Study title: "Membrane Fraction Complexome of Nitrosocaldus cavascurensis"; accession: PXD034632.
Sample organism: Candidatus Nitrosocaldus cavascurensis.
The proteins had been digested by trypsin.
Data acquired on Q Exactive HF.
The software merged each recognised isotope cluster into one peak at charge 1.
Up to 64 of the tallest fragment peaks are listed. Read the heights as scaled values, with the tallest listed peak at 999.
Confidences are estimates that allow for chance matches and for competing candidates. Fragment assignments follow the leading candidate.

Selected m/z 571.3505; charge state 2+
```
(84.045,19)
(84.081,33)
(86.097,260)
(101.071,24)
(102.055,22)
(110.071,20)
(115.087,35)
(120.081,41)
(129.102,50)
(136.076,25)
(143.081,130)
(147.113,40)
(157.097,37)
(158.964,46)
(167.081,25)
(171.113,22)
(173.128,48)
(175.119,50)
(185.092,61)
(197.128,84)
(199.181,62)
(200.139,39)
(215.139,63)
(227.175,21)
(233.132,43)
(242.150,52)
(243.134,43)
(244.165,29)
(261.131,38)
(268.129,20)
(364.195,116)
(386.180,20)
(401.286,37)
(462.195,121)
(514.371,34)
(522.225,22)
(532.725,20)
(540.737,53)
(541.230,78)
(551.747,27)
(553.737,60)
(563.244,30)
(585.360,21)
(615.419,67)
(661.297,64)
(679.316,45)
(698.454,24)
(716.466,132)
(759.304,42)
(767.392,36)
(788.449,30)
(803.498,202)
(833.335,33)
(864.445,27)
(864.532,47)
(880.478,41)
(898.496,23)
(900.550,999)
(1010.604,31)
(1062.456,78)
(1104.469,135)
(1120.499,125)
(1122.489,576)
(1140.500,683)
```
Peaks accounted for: [(900.55, "y8"), (86.10, "imm(L/I)"), (803.50, "y7"), (716.47, "y6"), (143.08, "b2"), (615.42, "y5"), (242.15, "b3"), (175.12, "y1"), (401.29, "y3"), (115.09, "a2"), (514.37, "y4"), (698.45, "y6-H2O")]
Best hit: AAVPSTTILLR (confident, 99%)
Modified residues: none
Molecular formula: C51H92N14O15
Calculated monoisotopic mass: 1140.6867 Da
Explained intensity: 36%
Cleavages seen: 8 of 10
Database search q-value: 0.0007
Observed mass: 1140.686 Da
Cleavage: one end was not made by the enzyme